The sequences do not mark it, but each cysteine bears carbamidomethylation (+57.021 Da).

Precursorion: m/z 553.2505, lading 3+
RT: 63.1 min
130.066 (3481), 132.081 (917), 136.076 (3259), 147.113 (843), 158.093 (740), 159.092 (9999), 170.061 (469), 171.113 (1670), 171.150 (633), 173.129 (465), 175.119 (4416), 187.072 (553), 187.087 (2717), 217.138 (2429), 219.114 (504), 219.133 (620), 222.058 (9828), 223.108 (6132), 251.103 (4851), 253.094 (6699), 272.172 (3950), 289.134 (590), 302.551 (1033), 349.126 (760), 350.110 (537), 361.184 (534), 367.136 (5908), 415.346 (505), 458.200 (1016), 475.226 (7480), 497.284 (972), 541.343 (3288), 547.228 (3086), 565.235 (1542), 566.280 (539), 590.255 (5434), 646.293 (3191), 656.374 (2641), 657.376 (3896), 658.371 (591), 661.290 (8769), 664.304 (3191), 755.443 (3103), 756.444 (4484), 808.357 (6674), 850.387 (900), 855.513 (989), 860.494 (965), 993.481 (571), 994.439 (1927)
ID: DHNPTVWFADNGER (almost certain)
PTMs: none
Elemental formula: C72H100N22O24
Theoretical neutral mass: 1656.7281 Da
Mass error: +1.0 ppm
Cleavages seen: 10 of 13
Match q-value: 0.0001
Protein match: Eukaryotic translation initiation factor 3 subunit I (KK1_012440, A0A151TGP4)
Position in protein: 31-44
Species: Cajanus cajan
Interpreted peaks: 158.09 is y1-NH3, 159.09 is imm(W), 175.12 is y1, 187.07 is internal AD, 219.11 is internal FA, 253.09 is b2, 349.13 is b3-H2O, 350.11 is b3-NH3, 361.18 is y3, 367.14 is b3, 458.20 is y4-NH3, 475.23 is y4, 547.23 is b5-H2O, 565.24 is b5, 590.26 is y5, 646.29 is b6-H2O, 661.29 is y6, 664.30 is b6, 808.36 is y7, 850.39 is b7, 994.44 is y8

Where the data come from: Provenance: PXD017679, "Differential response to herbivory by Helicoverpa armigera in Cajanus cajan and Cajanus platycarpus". The specimen is from Cajanus cajan. Sample details: material: leaf. The proteins had been digested by trypsin. Recorded on Q Exactive HF.